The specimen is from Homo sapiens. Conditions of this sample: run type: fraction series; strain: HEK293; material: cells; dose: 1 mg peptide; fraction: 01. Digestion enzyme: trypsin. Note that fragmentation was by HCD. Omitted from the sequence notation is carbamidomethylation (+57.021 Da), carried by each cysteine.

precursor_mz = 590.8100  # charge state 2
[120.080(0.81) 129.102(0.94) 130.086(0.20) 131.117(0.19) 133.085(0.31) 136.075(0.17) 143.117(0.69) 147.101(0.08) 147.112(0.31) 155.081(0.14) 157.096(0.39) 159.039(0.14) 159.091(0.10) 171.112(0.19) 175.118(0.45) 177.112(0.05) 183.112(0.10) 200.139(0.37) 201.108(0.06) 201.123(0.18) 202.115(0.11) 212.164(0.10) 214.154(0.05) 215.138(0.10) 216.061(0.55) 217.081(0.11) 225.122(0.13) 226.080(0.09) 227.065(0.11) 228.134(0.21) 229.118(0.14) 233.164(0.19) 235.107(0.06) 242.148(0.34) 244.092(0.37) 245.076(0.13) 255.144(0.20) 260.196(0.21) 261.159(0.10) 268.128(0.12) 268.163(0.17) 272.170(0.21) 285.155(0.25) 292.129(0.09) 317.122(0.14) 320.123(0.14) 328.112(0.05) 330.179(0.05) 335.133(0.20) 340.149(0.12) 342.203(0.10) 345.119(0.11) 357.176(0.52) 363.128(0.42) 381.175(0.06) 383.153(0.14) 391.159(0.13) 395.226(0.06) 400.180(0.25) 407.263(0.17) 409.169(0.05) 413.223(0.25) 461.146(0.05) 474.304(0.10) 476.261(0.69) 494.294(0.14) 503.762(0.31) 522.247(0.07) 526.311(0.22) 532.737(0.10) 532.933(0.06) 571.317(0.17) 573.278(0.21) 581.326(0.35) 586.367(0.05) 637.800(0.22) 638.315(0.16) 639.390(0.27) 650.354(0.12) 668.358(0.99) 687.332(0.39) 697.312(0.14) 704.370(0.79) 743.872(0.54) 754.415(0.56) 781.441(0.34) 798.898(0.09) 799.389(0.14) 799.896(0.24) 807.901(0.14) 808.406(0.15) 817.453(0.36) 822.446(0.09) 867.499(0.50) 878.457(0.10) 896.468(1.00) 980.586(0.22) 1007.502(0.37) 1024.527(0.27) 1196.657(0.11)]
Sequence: [Carbamyl]-LQDLSSSFLK (very strong, 99%)
Chemical formula: C52H85N13O18 | Monoisotopic mass: 1179.6136 Da | Explained intensity: 37% | Protein's organism: Homo sapiens | Measured neutral mass: 1179.605 Da
Peaks accounted for:
mz,ion
147.112,y(1)+
260.196,y(2)+
407.263,y(3)+
494.294,y(4)+
581.326,y(5)+
668.358,y(6)+
781.441,y(7)+
896.468,y(8)+
1024.527,y(9)+
157.096,b(1)+
285.155,b(2)+
400.180,b(3)+
687.332,b(6)+
130.086,y(1)-NH3+
650.354,y(6)-H2O+
878.457,y(8)-H2O+
1007.502,y(9)-NH3+
503.762,y(9)-H2O++
268.128,b(2)-NH3+
383.153,b(3)-NH3+
129.102,a(1)+
357.176,internal-QDL
409.169,internal-SSSF
120.080,imm. F